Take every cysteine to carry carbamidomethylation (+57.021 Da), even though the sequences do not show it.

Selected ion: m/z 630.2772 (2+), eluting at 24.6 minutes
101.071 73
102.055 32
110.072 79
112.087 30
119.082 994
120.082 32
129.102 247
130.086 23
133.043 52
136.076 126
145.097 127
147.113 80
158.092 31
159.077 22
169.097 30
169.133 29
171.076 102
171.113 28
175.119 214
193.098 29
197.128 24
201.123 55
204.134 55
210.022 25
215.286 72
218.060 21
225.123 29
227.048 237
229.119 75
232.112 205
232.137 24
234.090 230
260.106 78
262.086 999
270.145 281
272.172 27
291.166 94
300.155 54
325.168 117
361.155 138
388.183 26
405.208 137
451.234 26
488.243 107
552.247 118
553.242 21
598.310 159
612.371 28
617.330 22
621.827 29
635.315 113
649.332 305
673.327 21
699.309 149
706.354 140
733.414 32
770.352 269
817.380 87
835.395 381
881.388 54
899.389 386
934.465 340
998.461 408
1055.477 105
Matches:
1. TCVEAFM(+15.99)NSGK (confidence 90%)
Molecular formula: C51H82N14O19S2 | Monoisotopic mass: 1258.5322 Da | Backbone bonds with an ion: 9 of 10 | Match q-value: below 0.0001 | Taxon: Frankia alni
Assignments:
m/z 262.086: b2
m/z 998.461: y9
m/z 899.389: y8
m/z 835.395: y8-CH4SO
m/z 934.465: y9-CH4SO
m/z 770.352: y7
m/z 129.102: y1-H2O
m/z 234.090: a2
m/z 699.309: y6
m/z 706.354: y7-CH4SO
m/z 361.155: b3
m/z 405.208: y4
m/z 552.247: y5
m/z 635.315: y6-CH4SO
m/z 488.243: y5-CH4SO
m/z 291.166: y3
m/z 147.113: y1
m/z 204.134: y2
m/z 300.155: int VEA
m/z 881.388: y8-H2O
m/z 133.043: immonium C(cam)
m/z 102.055: immonium E
m/z 120.082: immonium F
m/z 388.183: y4-NH3
m/z 130.086: y1-NH3

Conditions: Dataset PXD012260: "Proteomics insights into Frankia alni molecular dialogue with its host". Origin (species): Frankia alni ACN14a. Enzyme used for proteolysis: trypsin. Source instrument: Q Exactive.